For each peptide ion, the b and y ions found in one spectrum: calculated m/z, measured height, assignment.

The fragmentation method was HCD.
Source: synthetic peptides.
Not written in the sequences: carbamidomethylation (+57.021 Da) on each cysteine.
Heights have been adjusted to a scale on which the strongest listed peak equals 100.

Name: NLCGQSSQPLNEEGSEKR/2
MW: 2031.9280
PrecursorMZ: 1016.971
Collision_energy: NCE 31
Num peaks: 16
175.1190 18 y1
228.1343 11 b2
303.2139 12 y2
388.1649 16 b3
573.2449 11 b5
576.3100 17 y5
705.3526 15 y6
823.3925 8 y15^2
834.3952 7 y7
875.3676 7 b8
903.4078 16 y16^2
948.4381 17 y8
1158.5750 100 y10
1373.6655 11 y12
1460.6976 22 y13
1645.7776 10 y15

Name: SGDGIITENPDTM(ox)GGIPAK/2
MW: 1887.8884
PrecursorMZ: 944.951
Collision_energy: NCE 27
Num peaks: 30
145.0608 3 b2
147.1128 7 y1
218.1499 3 y2
260.0877 4 b3
315.2027 100 y3
317.1092 26 b4
428.2867 3 y4
430.1932 63 b5
485.3082 2 y5
542.3297 11 y6
543.2773 31 b6
558.7713 2 y11^2
623.2926 1 y12^2
644.3250 10 b7
673.8165 2 y13^2
689.3651 5 y7
730.3585 8 y14^2
773.3676 12 b8
790.4128 10 y8
887.4105 14 b9
905.4397 4 y9
984.4633 3 b10
1002.4924 85 y10
1099.4902 4 b11
1116.5354 51 y11
1200.5378 2 b12
1245.5780 30 y12
1346.6256 82 y13
1459.7097 50 y14
1574.7003 13 b16

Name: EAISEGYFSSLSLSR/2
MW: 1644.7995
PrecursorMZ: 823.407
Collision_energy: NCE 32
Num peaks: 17
175.1190 10 y1
201.0870 58 b2
262.1510 9 y2
314.1711 9 b3
375.2350 6 y3
401.2031 3 b4
462.2671 18 y4
575.3511 7 y5
587.2672 2 b6
662.3832 21 y6
749.4152 50 y7
896.4836 79 y8
1059.5470 28 y9
1116.5684 100 y10
1245.6110 38 y11
1332.6431 89 y12
1445.7271 8 y13

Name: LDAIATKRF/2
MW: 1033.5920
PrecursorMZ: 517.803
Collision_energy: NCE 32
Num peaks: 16
166.0863 4 y1
229.1183 37 b2
300.1554 48 b3
311.6872 6 y5^2
322.1874 3 y2
368.2292 11 y6^2
403.7478 31 y7^2
413.2395 2 b4
435.2638 3 b8^2
450.2823 5 y3
461.2613 20 y8^2
551.3300 25 y4
622.3671 100 y5
735.4512 25 y6
806.4883 36 y7
921.5153 26 y8